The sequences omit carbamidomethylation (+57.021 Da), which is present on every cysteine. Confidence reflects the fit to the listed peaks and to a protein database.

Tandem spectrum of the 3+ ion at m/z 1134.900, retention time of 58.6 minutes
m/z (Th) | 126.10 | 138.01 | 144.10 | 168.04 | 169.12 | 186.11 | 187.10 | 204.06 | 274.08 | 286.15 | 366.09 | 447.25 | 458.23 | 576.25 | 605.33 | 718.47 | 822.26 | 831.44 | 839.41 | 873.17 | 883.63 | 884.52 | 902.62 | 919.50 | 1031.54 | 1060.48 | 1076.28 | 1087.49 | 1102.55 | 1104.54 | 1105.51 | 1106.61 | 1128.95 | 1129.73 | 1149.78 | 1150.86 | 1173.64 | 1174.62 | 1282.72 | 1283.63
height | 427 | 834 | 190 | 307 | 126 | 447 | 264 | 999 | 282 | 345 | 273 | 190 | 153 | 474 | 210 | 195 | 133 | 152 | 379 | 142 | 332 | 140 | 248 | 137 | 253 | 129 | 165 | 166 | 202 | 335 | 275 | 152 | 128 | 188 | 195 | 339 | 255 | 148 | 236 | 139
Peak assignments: 839.41 [b8], 1150.86 [b23^2], 1104.54 [b11], 274.08 [y2], 1105.51 [b11 iso1], 1173.64 [y11], 1031.54 [y9], 902.62 [y8], 1282.72 [y25^2], 605.33 [y5], 1102.55 [y10], 718.47 [y6], 1087.49 [b11-NH3], 831.44 [y7], 1174.62 [y11 iso1], 919.50 [b9-NH3], 1128.95 [precursor-H2O^3]
Likeliest peptide: QALDRPASPPAPSGSQQGPEEEAAEALLTETVR - 0.90
PTMs: none; Elemental formula: C143H232N42O54; Calculated mass: 3401.6699 Da; Intensity explained: 37%; Cleavages seen: 10 of 32; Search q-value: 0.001; Source protein: Neurosecretory protein VGF (VGF, O15240); Termini: one end was not made by the enzyme

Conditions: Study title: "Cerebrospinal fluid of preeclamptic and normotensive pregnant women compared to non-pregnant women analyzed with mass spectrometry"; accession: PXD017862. The biological material was derived from Homo sapiens. The proteins were cleaved with trypsin. Spectra from Orbitrap Fusion Lumos, fragmentation method HCD. MS2 resolution: low (0.5 m/z tolerance).